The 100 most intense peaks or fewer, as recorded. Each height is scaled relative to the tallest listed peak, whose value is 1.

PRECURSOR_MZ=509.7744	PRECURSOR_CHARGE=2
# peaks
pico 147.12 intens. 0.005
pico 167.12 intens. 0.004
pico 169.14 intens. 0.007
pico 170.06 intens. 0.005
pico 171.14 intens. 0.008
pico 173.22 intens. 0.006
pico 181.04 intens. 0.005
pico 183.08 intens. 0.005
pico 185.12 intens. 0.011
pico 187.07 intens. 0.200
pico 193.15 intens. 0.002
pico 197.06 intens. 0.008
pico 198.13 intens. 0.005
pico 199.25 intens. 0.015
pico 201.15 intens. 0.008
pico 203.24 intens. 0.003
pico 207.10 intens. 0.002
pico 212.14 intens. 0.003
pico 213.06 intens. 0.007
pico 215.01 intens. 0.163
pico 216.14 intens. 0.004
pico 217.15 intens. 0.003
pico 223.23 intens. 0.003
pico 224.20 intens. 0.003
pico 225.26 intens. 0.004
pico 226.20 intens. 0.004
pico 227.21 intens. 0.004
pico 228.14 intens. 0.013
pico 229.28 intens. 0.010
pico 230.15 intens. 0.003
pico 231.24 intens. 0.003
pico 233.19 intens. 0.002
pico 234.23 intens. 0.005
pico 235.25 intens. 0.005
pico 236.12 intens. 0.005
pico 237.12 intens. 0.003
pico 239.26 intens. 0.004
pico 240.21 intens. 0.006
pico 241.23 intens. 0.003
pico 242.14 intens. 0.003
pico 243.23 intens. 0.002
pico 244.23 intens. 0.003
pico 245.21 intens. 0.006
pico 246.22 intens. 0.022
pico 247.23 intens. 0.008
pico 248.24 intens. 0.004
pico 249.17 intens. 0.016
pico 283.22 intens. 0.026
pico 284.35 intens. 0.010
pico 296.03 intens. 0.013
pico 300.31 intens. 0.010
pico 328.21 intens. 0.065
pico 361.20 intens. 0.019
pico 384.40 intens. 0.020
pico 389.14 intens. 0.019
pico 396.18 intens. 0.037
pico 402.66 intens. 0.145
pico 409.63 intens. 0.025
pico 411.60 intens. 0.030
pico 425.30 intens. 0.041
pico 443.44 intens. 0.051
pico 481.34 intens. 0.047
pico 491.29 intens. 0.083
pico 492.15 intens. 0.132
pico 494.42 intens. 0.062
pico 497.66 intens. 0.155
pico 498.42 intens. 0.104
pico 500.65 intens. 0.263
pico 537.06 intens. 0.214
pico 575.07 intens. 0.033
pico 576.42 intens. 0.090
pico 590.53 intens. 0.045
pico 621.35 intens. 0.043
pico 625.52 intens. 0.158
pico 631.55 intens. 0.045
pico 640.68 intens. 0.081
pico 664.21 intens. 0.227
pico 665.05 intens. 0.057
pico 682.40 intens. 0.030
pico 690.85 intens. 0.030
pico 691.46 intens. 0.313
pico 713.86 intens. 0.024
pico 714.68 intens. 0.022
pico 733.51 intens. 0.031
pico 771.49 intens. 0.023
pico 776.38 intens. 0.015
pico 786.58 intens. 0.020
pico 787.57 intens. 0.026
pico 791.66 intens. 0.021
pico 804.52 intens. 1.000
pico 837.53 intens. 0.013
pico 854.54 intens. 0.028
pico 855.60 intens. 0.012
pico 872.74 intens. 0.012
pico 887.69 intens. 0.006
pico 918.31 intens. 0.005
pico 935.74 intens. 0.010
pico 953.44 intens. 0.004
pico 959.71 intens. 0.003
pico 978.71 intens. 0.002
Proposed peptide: DVLDNTTLK, confident, 99%
Modifications: none; Precursor error: +0.0 ppm; Bonds covered: 3 of 8; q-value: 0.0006; From protein: Uncharacterized protein (NWMN_1528, A0A0H3K8V5); Measured neutral mass: 1017.534 Da
Assignments: y5 576.42 | y6 691.46 | y7 804.52 | y7++ 402.66 | b2 215.01 | b3 328.21 | y7-NH3 787.57 | b4-H2O 425.30 | b8-H2O 854.54 | a2 187.07 | p-H2O++ 500.65 | b8-H2O isotope 855.60

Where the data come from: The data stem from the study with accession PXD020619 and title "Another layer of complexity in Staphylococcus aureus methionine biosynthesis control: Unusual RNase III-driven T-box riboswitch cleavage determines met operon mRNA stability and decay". The sample material stems from Staphylococcus aureus subsp. aureus str. Newman. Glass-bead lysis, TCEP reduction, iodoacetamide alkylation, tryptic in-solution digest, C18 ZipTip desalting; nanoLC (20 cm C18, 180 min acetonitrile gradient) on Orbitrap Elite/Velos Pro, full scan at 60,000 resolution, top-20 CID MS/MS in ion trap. Conditions of this sample: strain: Newman; material: cells; medium: chemically defined medium without methionine; treatment: methionine addition after methionine deprivation; dose: 10 mM methionine. For digestion, trypsin was used. Fragment masses are of low resolution, good to about 0.5 m/z.